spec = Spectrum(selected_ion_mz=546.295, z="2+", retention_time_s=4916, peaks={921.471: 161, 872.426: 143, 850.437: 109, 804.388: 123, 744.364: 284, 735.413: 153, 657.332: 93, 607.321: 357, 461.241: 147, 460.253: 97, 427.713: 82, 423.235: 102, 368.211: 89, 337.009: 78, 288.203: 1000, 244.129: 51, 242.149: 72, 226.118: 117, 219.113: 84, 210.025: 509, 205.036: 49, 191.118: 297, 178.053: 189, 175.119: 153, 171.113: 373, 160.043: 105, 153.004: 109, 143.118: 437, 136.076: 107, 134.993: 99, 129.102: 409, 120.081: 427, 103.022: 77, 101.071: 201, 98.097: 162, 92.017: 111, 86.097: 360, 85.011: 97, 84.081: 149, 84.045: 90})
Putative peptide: GLADKFGDLR
Confidence in the match: 0.99
Modifications: none; Formula: C48H78N14O15; Calculated monoisotopic mass: 1090.5771 Da; Bonds covered: 7 of 9; Measured neutral mass: 1090.575 Da; Order taken from the database: G1-L2, G7-D8
Fragment matches: y2+ (288.203), a2+ (143.118), Imm-F (120.081), b2+ (171.113), Imm-L/I (86.097), y5+ (607.321), y8+ (921.471), y1+ (175.119), y6+ (735.413), Imm-K-NH3 (84.081), y8++ (461.241), b8+ (804.388), y7+ (850.437), y4+ (460.253), y6++ (368.211), b3+ (242.149), int(DK) (244.129)

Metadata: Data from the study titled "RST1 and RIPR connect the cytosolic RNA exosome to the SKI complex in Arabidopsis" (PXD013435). Derived from Arabidopsis thaliana. Sample details: strain: Col-0; material: flower buds. The digesting enzyme was trypsin. Instrument used: Q Exactive.